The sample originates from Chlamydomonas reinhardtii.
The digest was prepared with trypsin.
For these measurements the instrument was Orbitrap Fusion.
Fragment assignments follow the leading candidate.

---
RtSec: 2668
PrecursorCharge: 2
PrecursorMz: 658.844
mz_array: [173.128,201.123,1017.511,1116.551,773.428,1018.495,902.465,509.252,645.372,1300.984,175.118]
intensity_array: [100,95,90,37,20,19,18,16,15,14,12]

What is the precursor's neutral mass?
In daltons, 1315.673, from (m/z − 1.00728) × 2.

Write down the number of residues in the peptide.
11 amino acid residues.

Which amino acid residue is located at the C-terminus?
R (arginine).

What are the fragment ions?
175.118,y1
645.372,y5
773.428,y6
902.465,y7
1017.511,y8
509.252,y8 2+
1116.551,y9
201.123,b2
173.128,a2

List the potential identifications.
  SLVDEQENVKR	confident, 99%

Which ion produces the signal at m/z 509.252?
The signal at m/z 509.252 corresponds to y8 2+, namely the last 8 residues (DEQENVKR), charge 2+.